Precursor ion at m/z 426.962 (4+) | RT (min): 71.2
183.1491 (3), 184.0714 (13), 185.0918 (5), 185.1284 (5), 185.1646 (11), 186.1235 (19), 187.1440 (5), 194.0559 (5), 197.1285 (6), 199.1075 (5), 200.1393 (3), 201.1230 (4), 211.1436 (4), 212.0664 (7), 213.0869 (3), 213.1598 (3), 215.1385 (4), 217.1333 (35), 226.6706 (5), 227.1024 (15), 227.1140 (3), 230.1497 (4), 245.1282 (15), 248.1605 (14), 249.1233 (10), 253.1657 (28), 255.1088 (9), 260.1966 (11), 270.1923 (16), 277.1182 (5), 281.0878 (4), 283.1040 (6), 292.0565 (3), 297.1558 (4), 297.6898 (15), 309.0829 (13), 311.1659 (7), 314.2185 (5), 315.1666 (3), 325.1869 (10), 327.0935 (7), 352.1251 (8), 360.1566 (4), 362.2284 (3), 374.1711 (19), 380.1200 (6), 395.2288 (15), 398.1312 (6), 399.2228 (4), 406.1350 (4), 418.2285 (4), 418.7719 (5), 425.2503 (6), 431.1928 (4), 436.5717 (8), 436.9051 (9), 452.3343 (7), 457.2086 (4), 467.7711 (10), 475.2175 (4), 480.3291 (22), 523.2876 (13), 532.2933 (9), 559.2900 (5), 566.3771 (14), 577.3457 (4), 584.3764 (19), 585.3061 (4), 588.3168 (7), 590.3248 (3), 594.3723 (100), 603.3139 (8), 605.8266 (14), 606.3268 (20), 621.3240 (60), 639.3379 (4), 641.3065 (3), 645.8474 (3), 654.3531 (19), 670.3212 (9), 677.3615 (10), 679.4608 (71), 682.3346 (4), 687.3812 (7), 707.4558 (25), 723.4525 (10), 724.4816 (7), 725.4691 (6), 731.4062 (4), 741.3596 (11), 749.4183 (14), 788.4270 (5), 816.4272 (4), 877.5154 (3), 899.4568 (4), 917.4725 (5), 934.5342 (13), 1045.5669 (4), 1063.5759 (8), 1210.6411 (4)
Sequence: AN(-17.03)GGDPFEGKKPEFTK (confidence 70%)
Peak annotations: 248.1605 = y2, 395.2288 = y3, 621.3240 = y5, 311.1659 = y5++, 749.4183 = y6, 877.5154 = y7, 934.5342 = y8, 467.7711 = y8++, 1063.5759 = y9, 532.2933 = y9++, 1210.6411 = y10, 605.8266 = y10++, 654.3531 = y11++, 436.5717 = y11+++, 283.1040 = b4, 398.1312 = b5, 230.1497 = y2-H2O, 603.3139 = y5-H2O, 731.4062 = y6-H2O, 1045.5669 = y9-H2O, 523.2876 = y9-H2O++, 380.1200 = b5-H2O, 255.1088 = a4, 212.0664 = internal N(-17.03)GG, 297.1558 = internal EGK-H2O, 314.2185 = internal GKK, 315.1666 = internal EGK, 327.0935 = internal N(-17.03)GGD, 360.1566 = internal DPF, 374.1711 = internal PFE, 431.1928 = internal PFEG, 475.2175 = internal PEFT, 559.2900 = internal PFEGK, 687.3812 = internal PFEGKK, 436.9051 = y11+++ M+1, 606.3268 = y10++ M+1

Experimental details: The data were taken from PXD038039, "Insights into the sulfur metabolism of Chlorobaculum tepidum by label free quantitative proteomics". Organism of origin: Chlorobaculum tepidum TLS. Cleavage enzyme: trypsin. Which fragmentation method? HCD.